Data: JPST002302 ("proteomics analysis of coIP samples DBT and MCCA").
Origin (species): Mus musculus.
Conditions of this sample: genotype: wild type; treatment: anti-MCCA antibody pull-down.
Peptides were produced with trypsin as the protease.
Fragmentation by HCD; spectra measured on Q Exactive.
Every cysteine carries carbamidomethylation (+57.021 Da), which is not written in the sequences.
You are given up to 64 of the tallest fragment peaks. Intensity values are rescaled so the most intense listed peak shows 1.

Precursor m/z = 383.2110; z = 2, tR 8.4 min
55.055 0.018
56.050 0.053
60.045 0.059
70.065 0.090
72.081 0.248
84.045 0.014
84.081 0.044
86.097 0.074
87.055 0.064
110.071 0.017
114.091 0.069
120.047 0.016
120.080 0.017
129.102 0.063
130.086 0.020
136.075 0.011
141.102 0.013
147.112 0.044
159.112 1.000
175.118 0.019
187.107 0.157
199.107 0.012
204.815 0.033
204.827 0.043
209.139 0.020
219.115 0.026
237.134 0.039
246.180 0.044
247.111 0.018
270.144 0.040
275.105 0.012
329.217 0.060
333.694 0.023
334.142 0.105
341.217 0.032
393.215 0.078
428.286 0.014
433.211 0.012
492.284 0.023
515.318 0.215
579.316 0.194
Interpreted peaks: 147.112 = y_1+ | 246.180 = y_2+ | 393.215 = y_3+ | 492.284 = y_4+ | 579.316 = y_5+ | 187.107 = b_2+ | 129.102 = y_1-H2O+ | 130.086 = y_1-NH3+ | 329.217 = y_3-CH4SO+ | 428.286 = y_4-CH4SO+ | 515.318 = y_5-CH4SO+ | 60.045 = a_1+ | 159.112 = a_2+ | 219.115 = VM[+15.9949]-CO internal | 247.111 = VM[+15.9949] internal | 334.142 = SVM[+15.9949] internal | 433.211 = VSVM[+15.9949] internal | 72.081 = Imm-V | 84.081 = Imm-K-NH3
Peptide call: SVSVM[+15.9949]VK (99%)
Elemental formula: C32H60N8O11S
Explained intensity: 77%
Bonds covered: 5 of 6
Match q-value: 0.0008
Protein match: Titin (Ttn, A2ASS6)
Measured neutral mass: 764.407 Da